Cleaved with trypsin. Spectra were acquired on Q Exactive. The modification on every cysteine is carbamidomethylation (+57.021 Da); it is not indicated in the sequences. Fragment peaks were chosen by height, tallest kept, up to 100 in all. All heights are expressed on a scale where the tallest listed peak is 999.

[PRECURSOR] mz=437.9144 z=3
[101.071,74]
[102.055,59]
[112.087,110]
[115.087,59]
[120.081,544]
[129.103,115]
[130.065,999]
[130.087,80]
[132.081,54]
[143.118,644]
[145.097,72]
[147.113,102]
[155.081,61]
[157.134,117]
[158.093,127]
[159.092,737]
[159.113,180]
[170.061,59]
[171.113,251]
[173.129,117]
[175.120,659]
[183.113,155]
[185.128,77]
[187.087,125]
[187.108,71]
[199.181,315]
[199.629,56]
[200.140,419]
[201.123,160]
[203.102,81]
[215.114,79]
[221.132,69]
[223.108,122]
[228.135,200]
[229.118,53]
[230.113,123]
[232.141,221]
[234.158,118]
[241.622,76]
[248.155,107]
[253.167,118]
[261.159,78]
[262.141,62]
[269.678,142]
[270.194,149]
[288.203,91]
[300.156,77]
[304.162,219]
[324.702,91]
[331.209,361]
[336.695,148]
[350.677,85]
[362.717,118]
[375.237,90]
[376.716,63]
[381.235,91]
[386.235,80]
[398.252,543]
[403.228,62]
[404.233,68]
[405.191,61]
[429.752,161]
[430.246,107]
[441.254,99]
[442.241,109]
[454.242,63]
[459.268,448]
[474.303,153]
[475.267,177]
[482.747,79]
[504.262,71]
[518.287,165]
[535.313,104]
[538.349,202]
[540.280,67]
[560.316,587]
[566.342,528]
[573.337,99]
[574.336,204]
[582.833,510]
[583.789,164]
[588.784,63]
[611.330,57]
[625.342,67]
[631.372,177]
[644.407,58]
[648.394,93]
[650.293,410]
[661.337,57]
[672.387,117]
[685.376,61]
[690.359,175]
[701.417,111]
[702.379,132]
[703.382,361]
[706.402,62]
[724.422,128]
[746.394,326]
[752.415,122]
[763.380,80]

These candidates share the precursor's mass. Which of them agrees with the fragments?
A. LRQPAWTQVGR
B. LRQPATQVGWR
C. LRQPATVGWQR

Answer: A

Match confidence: secure
Identified fragments: 101.071 Q immonium, 112.087 R-NH3 immonium, 158.093 y1-NH3, 159.092 W immonium, 175.120 y1, 199.629 b3^2, 215.114 y2-NH3, 232.141 y2, 248.155 b4^2, 253.167 b2-NH3, 270.194 b2, 331.209 y3, 376.716 b6^2, 398.252 b3, 441.254 y4-H2O, 442.241 y4-NH3, 459.268 y4, 538.349 a5, 560.316 y5, 566.342 b5, 724.422 a6, 746.394 y6, 752.415 b6
Probable second peptide in the scan: GIEVAVER (2+), giving 171.113 b2, 300.156 b3, 304.162 y2, 403.228 y3, 573.337 y5, 702.379 y6